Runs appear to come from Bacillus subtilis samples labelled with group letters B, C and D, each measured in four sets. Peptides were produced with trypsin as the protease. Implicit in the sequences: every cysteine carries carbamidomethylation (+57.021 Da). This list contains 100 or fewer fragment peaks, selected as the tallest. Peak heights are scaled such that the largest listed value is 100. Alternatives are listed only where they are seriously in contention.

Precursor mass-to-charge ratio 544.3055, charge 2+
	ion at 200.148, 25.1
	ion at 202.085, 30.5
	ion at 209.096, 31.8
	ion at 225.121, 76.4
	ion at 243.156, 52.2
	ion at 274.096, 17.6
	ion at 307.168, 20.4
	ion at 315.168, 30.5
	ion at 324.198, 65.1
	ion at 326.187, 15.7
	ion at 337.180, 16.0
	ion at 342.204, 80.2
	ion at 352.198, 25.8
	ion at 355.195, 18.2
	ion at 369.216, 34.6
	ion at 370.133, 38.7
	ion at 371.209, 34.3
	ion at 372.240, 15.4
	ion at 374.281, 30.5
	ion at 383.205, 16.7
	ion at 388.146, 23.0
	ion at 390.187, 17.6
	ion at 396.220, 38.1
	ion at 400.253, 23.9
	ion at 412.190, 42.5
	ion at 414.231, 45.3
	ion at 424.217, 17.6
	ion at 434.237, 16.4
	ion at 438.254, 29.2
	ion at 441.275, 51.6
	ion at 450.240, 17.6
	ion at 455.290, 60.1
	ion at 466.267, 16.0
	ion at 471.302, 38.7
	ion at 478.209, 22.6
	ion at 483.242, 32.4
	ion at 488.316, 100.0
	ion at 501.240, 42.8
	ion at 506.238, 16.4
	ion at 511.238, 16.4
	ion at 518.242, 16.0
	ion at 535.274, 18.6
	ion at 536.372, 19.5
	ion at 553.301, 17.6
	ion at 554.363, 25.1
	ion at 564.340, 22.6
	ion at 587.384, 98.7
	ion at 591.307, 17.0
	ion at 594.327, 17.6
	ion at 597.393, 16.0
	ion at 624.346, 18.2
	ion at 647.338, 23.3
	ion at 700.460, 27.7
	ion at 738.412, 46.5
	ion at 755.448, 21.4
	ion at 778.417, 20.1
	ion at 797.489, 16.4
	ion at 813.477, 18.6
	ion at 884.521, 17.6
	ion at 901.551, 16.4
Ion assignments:
- 374.28: y(3) +KVK
- 488.32: y(4) +N
- 587.38: y(5) +V
- 700.46: y(6) +L
- 901.55: y(8) +SN
- 388.15: b(4)
- 501.24: b(5) +L
- 471.30: y(4)-NH3
- 797.49: y(7)-NH3
- 884.52: y(8)-NH3
- 370.13: b(4)-H2O
- 315.17: int. SNL
- 414.23: int. SNLV
Hits:
  DASNLVNKVK | 0.98
Molecular formula: C46H82N14O16
Theoretical neutral mass: 1086.6033 Da
Bond coverage: 5 of 9
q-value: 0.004
Neutral mass: 1086.596 Da